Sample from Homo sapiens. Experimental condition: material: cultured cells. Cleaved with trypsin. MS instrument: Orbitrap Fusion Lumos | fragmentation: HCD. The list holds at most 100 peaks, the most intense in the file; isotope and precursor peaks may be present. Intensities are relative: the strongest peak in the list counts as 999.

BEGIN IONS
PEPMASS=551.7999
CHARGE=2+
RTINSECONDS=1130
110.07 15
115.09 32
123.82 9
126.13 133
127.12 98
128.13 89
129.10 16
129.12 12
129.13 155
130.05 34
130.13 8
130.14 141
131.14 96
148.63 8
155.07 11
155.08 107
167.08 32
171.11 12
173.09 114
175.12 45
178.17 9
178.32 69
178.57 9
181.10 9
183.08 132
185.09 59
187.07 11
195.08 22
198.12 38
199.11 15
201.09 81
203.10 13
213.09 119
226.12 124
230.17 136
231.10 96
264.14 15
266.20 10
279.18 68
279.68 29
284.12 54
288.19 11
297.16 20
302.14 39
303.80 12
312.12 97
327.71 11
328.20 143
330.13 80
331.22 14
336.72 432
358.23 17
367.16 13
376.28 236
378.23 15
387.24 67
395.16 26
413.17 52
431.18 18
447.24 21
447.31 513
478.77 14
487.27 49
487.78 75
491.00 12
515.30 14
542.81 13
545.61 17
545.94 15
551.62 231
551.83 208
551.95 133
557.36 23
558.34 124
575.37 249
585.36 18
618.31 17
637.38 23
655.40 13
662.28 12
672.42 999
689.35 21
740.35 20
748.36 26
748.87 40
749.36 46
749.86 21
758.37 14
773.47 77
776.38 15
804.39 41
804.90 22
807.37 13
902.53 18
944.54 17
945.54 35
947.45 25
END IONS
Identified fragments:
  672.42 y4
  447.31 y2
  336.72 y4^2
  575.37 y3
  376.28 y1
  129.13 reporter ion
  328.20 y4-NH3^2
  130.14 reporter ion
  230.17 tag ion
  126.13 reporter ion
  183.08 b2-H2O
  226.12 PQ internal
  558.34 y3-NH3
  213.09 ET-H2O internal
  173.09 a2
  127.12 reporter ion
  312.12 b3-H2O
  231.10 ET internal
  131.14 reporter ion
  128.13 reporter ion
  201.09 b2
  330.13 b3
  773.47 y5
  387.24 y5^2
  413.17 b4-H2O
  487.27 y7^2
  302.14 a3
  198.12 PQ-CO internal
  557.36 y3-H2O
  297.16 PQA internal
  431.18 b4
  378.23 y5-H2O^2
  199.11 TP internal
  655.40 y4-NH3
  203.10 ET-CO internal
  171.11 TP-CO internal
  181.10 TP-H2O internal
  130.13 reporter ion
Shortlist:
  EAETPQAK[+229.1629] - 99%
Elemental formula: C44[13C]4H80N11[15N]O17 | Calculated mass: 1101.5869 Da | Cleavages seen: 7 of 7 | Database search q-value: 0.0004 | Protein: Nucleolar and coiled-body phosphoprotein 1 (NOLC1, Q14978) | Protein positions: 594-601